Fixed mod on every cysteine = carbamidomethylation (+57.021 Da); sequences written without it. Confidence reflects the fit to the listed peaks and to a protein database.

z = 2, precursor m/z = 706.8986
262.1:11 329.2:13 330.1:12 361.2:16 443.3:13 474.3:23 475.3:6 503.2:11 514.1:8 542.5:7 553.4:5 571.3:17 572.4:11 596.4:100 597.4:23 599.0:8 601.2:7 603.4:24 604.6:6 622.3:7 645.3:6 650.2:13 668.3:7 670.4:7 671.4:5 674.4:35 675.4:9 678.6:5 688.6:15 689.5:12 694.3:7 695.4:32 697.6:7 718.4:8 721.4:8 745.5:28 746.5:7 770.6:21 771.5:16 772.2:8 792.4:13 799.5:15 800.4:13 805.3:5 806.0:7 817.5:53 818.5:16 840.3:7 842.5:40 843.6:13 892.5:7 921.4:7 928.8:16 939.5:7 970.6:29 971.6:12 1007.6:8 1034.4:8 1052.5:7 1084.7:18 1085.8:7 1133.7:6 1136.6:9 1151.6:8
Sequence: SELLQFVPGLGPR
Posterior probability: 0.99
Modifications: none
Elemental formula: C65H105N17O18
Monoisotopic mass: 1411.7823 Da
Bond coverage: 7 of 12
Source protein: S1 motif domain-containing protein (CHLRE_09g403182v5, A0A2K3DF59)
Protein's organism: Chlamydomonas reinhardtii
Peak assignments:
262.1 11 ?
329.2 13 y3
330.1 12 ?
361.2 16 ?
443.3 13 b4
474.3 23 ?
475.3 6 ?
503.2 11 ?
514.1 8 ?
542.5 7 y10²⁺
553.4 5 b5-H2O
571.3 17 b5
572.4 11 ?
596.4 100 y6
597.4 23 y6 iso1
599.0 8 y11²⁺
601.2 7 ?
603.4 24 ?
604.6 6 ?
622.3 7 ?
645.3 6 ?
650.2 13 ?
668.3 7 ?
670.4 7 ?
671.4 5 ?
674.4 35 ?
675.4 9 ?
678.6 5 ?
688.6 15 ?
689.5 12 ?
694.3 7 ?
695.4 32 y7
697.6 7 ?
718.4 8 b6
721.4 8 ?
745.5 28 ?
746.5 7 ?
770.6 21 ?
771.5 16 ?
772.2 8 ?
792.4 13 ?
799.5 15 b7-H2O
800.4 13 ?
805.3 5 ?
806.0 7 ?
817.5 53 b7
818.5 16 b7 iso1
840.3 7 ?
842.5 40 y8
843.6 13 y8 iso1
892.5 7 ?
921.4 7 ?
928.8 16 ?
939.5 7 ?
970.6 29 y9
971.6 12 ?
1007.6 8 ?
1034.4 8 ?
1052.5 7 ?
1084.7 18 b10
1085.8 7 b10 iso1
1133.7 6 ?
1136.6 9 ?
1151.6 8 ?

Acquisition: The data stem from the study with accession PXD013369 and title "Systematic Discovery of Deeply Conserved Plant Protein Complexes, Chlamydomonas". Sample organism: Chlamydomonas reinhardtii. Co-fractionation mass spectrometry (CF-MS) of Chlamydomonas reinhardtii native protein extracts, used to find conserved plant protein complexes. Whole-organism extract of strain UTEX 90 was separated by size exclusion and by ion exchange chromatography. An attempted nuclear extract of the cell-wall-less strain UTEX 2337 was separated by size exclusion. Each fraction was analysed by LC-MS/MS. Sample details: run type: fraction series; strain: UTEX 2337 (cell wall-less); material: whole cells; extract: nuclear extract (CelLytic PN kit); method: size exclusion fractionation (BioSep-SEC-s4000), Orbitrap Fusion; fraction: 27. The peptides result from digestion with trypsin. Expect fragment mass errors of up to 0.5 m/z.